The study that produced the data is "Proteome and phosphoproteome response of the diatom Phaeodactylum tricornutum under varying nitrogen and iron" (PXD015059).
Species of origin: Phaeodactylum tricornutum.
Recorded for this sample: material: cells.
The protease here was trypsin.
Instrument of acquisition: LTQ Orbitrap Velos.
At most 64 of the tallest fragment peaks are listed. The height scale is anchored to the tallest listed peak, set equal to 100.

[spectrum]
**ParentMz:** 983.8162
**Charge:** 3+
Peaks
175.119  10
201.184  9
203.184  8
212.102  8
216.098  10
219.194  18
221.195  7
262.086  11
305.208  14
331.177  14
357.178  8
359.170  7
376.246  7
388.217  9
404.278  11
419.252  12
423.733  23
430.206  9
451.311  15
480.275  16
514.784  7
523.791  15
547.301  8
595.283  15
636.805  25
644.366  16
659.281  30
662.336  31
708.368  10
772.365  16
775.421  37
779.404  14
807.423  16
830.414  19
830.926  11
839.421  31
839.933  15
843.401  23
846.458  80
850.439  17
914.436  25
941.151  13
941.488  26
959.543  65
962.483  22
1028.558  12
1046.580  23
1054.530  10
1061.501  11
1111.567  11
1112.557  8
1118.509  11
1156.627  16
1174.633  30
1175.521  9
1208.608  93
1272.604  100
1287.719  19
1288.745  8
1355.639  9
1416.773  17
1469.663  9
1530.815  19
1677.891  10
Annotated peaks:
175.119	y1
212.102	int. PGG
216.098	int. SQ
262.086	int. NM[Oxidation]
357.178	int. QDL
359.170	int. PGGF
419.252	b1
430.206	int. PGGFA
595.283	y5-CH4SO
636.805	y12^2
659.281	y5
662.336	b3
708.368	y6-CH4SO
772.365	y6
775.421	b4
779.404	y7-CH4SO
843.401	y7
846.458	b5
850.439	y8-CH4SO
914.436	y8
959.543	b6
962.483	precursor-CH4SO^3
1028.558	b7-H2O
1046.580	b7
1054.530	y10-CH4SO
1061.501	y9
1118.509	y10
1156.627	b8-H2O
1174.633	b8
1208.608	y12-CH4SO
1272.604	y12
1287.719	b9
1355.639	y13-CH4SO
1416.773	b10
1530.815	b11
Matches:
1. [iTRAQ8plex]-NQDLALSQLENM[Oxidation]PGGFAALSSM[Oxidation]YR [very high]
Modifications: an iTRAQ 8-plex tag on the N-terminus, oxidation on M12 and oxidation on M22 | Molecular formula: C119[13C]7H201N34[15N]O42S2 | Cleavages seen: 18 of 23 | Precursor neutral mass: 2948.427 Da | Stretches of unproven order: Q2-D3, P13-G14, S20-Y23